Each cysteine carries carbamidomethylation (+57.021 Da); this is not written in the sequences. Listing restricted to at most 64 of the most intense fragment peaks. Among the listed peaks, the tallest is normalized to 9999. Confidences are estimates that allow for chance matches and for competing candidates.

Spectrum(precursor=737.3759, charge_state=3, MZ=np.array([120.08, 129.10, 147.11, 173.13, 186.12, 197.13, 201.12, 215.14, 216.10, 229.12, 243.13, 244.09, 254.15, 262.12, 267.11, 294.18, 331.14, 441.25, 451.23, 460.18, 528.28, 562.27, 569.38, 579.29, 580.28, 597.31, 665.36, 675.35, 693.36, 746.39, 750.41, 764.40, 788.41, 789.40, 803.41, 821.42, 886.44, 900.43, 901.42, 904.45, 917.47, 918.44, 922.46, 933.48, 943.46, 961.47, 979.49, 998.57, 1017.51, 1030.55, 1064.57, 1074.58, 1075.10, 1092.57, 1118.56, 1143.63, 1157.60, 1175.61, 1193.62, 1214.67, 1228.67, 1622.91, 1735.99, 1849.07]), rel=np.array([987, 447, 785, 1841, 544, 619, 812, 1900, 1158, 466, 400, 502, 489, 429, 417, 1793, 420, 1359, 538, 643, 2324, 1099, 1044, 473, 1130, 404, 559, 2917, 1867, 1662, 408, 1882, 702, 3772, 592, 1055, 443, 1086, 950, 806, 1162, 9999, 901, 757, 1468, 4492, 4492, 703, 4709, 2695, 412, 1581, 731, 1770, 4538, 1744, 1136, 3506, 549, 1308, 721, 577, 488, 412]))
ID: EIAEHLAGTGLTVENFSFFK (prob. 99%)
Error: +0.2 ppm
Bonds covered: 16 of 19
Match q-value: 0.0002
Precursor neutral mass: 2209.106 Da
Fragment assignments:
mz,ion
120.08,imm. F
129.10,y1-H2O
147.11,y1
173.13,internal-TV-CO
201.12,internal-TV
215.14,a2
216.10,internal-GTG
229.12,internal-VE
243.13,b2
244.09,internal-EN
262.12,internal-NF
267.11,internal-EH
294.18,y2
441.25,y3
451.23,internal-IAEH
528.28,y4
562.27,b5-H2O
580.28,b5
597.31,b12^2+
665.36,a6
675.35,y5
693.36,b6
746.39,b7-H2O
764.40,b7
789.40,y6
803.41,b8-H2O
821.42,b8
900.43,y7-H2O
901.42,y7-NH3
904.45,b9-H2O
918.44,y7
922.46,b9
961.47,b10-H2O
979.49,b10
1017.51,y8
1064.57,a11
1092.57,b11
1118.56,y9
1175.61,b12-H2O
1193.62,b12

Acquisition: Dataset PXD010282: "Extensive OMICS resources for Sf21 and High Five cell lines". Organisms in this study: Spodoptera frugiperda and Trichoplusia ni. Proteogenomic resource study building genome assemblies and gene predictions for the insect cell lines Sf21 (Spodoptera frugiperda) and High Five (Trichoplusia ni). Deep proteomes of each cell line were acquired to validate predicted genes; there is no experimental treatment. Experimental condition: strain: High Five; material: cells; extract: tryptic peptides, high pH reversed-phase prefractionated; method: MaxQuant Andromeda peak list, HCD FTMS. Digestion protease: trypsin. Peaks come from MaxQuant's processed lists, in which most multiply charged fragments are given as 1+.